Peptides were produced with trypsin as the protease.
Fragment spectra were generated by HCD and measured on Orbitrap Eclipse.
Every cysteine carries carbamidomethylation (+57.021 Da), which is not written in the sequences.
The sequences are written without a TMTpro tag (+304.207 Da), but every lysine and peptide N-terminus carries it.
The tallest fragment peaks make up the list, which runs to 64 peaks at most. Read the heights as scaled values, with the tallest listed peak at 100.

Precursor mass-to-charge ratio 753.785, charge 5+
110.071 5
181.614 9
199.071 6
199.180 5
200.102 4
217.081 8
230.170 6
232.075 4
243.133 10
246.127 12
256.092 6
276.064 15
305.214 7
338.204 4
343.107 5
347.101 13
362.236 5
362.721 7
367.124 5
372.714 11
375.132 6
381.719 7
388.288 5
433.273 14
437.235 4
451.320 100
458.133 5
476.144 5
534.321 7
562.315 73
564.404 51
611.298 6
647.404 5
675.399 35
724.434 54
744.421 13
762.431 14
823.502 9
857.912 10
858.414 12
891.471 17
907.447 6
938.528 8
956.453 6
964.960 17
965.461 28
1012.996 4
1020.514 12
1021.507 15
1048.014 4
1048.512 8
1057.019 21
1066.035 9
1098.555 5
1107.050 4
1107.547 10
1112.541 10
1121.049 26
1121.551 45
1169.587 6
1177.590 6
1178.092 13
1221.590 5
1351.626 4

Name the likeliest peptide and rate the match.
GAEISEENSEGGLHVDLAQIIEACDVCLK
ID confidence: almost certain

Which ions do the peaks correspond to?
y1 = 451.320, b3 = 562.315, y3 = 724.434, y2 = 564.404, b19^2+ iso1 = 1121.551, b4 = 675.399, b16^2+ iso1 = 965.461, b19^2+ = 1121.049, b18^2+ = 1057.019, b6 = 891.471, b16^2+ = 964.960, b17^2+ = 1021.507, internal CD = 276.064, b5 = 762.431, b2 = 433.273, b20^2+ iso1 = 1178.092, internal ACD = 347.101, b5-H2O = 744.421, b14^2+ iso1 = 858.414, b7 = 1020.514, internal EI = 243.133, b14^2+ = 857.912, b19-NH3^2+ = 1112.541, y4 = 823.502, b18-NH3^2+ = 1048.512, y5 = 938.528, internal SE = 217.081, whole tag = 305.214, a3 = 534.321, y3^2+ = 362.721, b15^2+ = 907.447, internal SE-H2O = 199.071, b16-NH3^2+ = 956.453, b20^2+ = 1177.590, y7 = 1169.587, internal CDV = 375.132, internal EACD = 476.144, y6 = 1098.555, a4 = 647.404, immonium H = 110.071, b9 = 1221.590, b1 = 362.236, internal AC = 232.075, b17-NH3^2+ = 1012.996, b18-H2O^2+ = 1048.014, internal AQ = 200.102

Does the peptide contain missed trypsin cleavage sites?
No site was missed.